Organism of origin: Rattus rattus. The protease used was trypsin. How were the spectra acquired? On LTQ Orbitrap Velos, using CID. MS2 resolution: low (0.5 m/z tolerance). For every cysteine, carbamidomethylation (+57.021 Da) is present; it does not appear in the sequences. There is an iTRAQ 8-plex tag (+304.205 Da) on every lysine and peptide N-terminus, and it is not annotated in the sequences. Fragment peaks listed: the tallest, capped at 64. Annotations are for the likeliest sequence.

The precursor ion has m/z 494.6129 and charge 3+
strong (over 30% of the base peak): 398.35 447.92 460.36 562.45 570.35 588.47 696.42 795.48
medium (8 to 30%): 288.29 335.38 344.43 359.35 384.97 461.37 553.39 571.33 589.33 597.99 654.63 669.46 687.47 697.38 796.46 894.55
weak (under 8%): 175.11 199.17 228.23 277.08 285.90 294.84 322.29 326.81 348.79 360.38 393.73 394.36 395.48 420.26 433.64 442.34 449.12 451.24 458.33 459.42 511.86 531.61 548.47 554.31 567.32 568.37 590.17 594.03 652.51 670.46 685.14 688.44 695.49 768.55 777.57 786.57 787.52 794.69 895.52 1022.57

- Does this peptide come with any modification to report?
  Nope.

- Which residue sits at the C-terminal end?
  R = arginine.

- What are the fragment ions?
  y1 = 175.11 | y2 = 288.29 | y3 = 359.35 | y4 = 460.36 | y5 = 588.47 | y5++ = 294.84 | y6 = 687.47 | y6++ = 344.43 | y7 = 786.57 | y7++ = 393.73 | b1 = 420.26 | b2 = 567.32 | b3 = 696.42 | b4 = 795.48 | b4++ = 398.35 | b5 = 894.55 | b5++ = 447.92 | b6 = 1022.57 | b6++ = 511.86 | b7++ = 562.45 | b8++ = 597.99 | b9++ = 654.63 | y4-H2O = 442.34 | y6-H2O = 669.46 | y6-H2O++ = 335.38 | y7-H2O = 768.55 | y7-H2O++ = 384.97 | b7-H2O++ = 553.39 | y3 isotope = 360.38 | y4 isotope = 461.37 | b2 isotope = 568.37 | y5 isotope = 589.33 | y6 isotope = 688.44 | b3 isotope = 697.38 | y7 isotope = 787.52 | b4 isotope = 796.46 | b5 isotope = 895.52

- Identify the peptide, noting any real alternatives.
  DFEVVQTALR 99%

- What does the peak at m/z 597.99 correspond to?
  The peak at m/z 597.99 belongs to b8++, i.e. the first 8 residues (DFEVVQTA), charge 2+.

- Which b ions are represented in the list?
  b1, b2, b3, b4, b5, b6, b7, b8 and b9.

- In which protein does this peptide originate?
  Integrator complex subunit 1 (Ints1, F1M8D7, Rattus norvegicus), residues 2164 to 2173.

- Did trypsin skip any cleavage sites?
  No.